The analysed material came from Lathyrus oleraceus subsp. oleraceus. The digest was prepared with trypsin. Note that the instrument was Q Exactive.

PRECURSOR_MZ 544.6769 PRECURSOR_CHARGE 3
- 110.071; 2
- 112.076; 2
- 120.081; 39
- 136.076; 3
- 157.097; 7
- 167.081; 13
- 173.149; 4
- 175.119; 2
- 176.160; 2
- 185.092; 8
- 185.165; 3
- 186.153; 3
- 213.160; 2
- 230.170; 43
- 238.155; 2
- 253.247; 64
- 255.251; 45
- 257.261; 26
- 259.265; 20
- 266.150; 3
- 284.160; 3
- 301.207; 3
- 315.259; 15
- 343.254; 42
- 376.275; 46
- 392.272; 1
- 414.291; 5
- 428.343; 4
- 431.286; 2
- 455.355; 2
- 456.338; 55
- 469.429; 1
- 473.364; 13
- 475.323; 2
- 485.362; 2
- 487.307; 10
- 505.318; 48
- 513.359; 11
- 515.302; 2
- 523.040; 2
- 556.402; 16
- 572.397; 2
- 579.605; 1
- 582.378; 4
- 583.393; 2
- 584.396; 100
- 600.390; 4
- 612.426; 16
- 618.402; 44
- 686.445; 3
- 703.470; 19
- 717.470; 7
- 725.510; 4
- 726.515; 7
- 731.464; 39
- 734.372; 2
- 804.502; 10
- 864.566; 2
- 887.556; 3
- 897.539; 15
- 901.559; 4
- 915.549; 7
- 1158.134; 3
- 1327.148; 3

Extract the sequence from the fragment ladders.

The precursor sits at m/z 544.6769 with charge 3+, so the neutral mass is 1631.009 Da.

y fragments, read from the C-terminus, starting with one water and one proton (19.018):
y1 376.275: +357.257 = K(+229.16)
y2 505.318: +129.043 = E
y3 618.402: +113.084 = L/I
y4 717.470: +99.068 = V
y5 804.502: +87.032 = S
y6 901.559: +97.057 = P
MH+ exceeds the last y ion by 730.46, corresponding to an unread stretch

With a proton (1.007) as the starting point, the b ladder from the N-terminus reads:
b1 343.254: +342.247 = L/I with the terminal +229.16
b2 456.338: +113.084 = L/I
b3 584.396: +128.058 = Q
b4 731.464: +147.068 = F
b6 915.549: +184.085 = a gap that may be P + S (this step gives no order)

The matching peptide is (tmt)-LLQFPSVLEK(tmt); 1631.006 Da is its calculated mass. Telling L from I takes more than these masses.

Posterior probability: 0.99
Fragment assignments:
y1 376.28
y2 505.32
y3 618.40
y4 717.47
y5 804.50
y6 901.56
b1 343.25
b2 456.34
b3 584.40
b4 731.46
b6 915.55
y2-H2O 487.31
y3-H2O 600.39
b6-H2O 897.54
a1 315.26
a2 428.34
a3 556.40
a4 703.47
a6 887.56
internal-PS-CO 157.10
internal-PS-H2O 167.08
internal-PS 185.09
internal-VL-CO 185.17
internal-VL 213.16
internal-PSV-H2O 266.15
internal-PSV 284.16
imm F 120.08
tag ion 230.17